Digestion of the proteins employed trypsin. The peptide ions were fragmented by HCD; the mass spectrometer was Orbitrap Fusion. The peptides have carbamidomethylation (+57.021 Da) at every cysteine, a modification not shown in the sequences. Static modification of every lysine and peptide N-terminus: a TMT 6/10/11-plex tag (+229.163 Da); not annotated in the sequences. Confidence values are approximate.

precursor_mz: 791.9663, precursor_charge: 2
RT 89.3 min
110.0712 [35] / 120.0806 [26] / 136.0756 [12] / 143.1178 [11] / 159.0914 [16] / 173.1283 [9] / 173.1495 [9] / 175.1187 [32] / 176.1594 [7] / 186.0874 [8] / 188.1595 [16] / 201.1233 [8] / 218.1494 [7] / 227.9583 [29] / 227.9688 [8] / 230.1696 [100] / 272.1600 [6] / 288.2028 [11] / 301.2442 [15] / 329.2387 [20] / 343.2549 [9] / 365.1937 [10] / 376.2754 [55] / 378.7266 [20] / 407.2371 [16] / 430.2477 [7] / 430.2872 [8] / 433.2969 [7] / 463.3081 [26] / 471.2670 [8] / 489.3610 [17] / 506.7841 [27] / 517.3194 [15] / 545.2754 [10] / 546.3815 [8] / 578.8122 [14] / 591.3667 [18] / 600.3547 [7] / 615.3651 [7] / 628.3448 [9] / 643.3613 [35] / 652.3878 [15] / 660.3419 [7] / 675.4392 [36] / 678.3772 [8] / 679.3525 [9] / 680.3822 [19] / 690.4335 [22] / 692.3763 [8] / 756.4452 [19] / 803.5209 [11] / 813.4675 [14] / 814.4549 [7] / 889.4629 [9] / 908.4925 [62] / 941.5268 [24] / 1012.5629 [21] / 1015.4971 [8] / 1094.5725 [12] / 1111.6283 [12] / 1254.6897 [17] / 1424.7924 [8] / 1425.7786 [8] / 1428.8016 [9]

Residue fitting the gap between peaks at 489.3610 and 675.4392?
gap=186.0782; residue=tryptophan (W); residue mass=186.0793

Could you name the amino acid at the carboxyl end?
Lysine, written K.

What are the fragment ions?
{"whole tag": 230.1696, "b6": 908.4925, "y1": 376.2754, "y3": 675.4392, "b1": 329.2387, "b4": 680.3822, "y2": 489.3610, "y8": 1254.6897, "Imm-W": 159.0914, "b3": 517.3194, "a4": 652.3878, "a1": 301.2442, "b7": 1094.5725, "Imm-Y": 136.0756, "b2": 430.2872}

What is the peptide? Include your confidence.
{"VTSYLDWIK": "almost certain, 99%"}

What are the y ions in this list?
y1, y2, y3 and y8.

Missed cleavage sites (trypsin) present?
It has none.

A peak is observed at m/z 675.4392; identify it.
m/z 675.4392 represents y3, namely the last 3 residues (WIK), charge 1+.

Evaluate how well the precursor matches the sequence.
Calculated m/z 791.9659 implies an error of +0.5 ppm.